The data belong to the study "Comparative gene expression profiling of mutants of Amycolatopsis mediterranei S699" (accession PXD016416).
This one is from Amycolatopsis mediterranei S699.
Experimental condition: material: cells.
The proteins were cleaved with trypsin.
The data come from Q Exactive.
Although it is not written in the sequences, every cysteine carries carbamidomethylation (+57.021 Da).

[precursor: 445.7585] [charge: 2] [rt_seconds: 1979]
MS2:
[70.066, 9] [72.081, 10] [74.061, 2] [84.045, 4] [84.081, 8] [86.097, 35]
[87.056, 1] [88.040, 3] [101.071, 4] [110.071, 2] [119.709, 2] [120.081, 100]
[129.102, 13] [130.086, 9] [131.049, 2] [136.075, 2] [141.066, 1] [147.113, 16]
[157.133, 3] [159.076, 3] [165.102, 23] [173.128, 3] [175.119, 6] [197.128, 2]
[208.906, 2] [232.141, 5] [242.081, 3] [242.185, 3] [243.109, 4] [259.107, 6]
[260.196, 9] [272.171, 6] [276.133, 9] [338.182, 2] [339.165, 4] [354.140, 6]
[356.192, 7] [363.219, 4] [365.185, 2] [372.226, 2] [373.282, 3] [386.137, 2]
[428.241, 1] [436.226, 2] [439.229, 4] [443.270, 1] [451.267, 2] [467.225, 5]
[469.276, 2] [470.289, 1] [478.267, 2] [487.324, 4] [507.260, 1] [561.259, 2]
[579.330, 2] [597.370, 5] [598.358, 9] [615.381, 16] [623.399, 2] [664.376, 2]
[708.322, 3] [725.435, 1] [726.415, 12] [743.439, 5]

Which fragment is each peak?
147.113 y1 +K, 260.196 y2 +L, 373.282 y3 +L, 487.324 y4 +N, 615.381 y5 +Q, 743.439 y6 +Q, 372.226 y6++, 276.133 b2 +FQ, 129.102 y1-H2O, 130.086 y1-NH3, 242.185 y2-H2O, 598.358 y5-NH3, 726.415 y6-NH3, 259.107 b2-NH3, 243.109 internal QN, 356.192 internal QNL, 469.276 internal QNLL, 84.045 immonium Q-NH3, 84.081 immonium K-NH3, 86.097 immonium L/I, 87.056 immonium N, 101.071 immonium Q, 120.081 immonium F

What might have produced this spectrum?
FQQNLLK
Confidence: secure
Other possibilities: none close